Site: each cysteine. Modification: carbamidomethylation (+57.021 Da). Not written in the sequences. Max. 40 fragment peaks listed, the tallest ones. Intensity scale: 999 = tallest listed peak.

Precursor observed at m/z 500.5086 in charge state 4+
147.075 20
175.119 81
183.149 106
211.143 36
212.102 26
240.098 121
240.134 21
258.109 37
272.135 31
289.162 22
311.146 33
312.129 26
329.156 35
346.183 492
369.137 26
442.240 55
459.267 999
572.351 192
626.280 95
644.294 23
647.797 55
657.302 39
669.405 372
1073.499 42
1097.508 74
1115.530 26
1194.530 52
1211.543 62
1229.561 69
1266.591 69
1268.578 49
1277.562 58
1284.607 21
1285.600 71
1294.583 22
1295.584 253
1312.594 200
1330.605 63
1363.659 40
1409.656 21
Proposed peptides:
* EQEKEKVEDNTPILGNR - 99%
Calculated mass: 1998.0018 Da
Explained intensity: 79%
Cleavages seen: 10 of 16
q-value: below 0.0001
Protein match: Clathrin heavy chain (SMACR_05963, A0A8S8ZQY1)
Location: 1632-1648
Taxon: Sordaria macrospora
Neutral mass: 1998.005 Da
Peaks accounted for: 175.119 y1; 183.149 internal-PI-CO; 211.143 internal-PI; 240.098 b2-H2O; 258.109 b2; 272.135 y2-NH3; 289.162 y2; 329.156 y3-NH3; 346.183 y3; 369.137 b3-H2O; 442.240 y4-NH3; 459.267 y4; 572.351 y5; 626.280 b5-H2O; 644.294 b5; 657.302 b11-NH3(2+); 669.405 y6; 1097.508 b9-H2O; 1115.530 b9; 1211.543 b10-H2O; 1229.561 b10; 1312.594 b11-H2O; 1330.605 b11; 1409.656 b12-H2O

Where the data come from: The sample analysed here came from Sordaria macrospora. Sample details: strain: R19027 (wild type); genotype: wild type; genome: PRJNA391581; material: mycelium; time: 7 days; medium: BMM liquid medium; method: trypsin digestion, pH 8. Enzyme used for proteolysis: trypsin.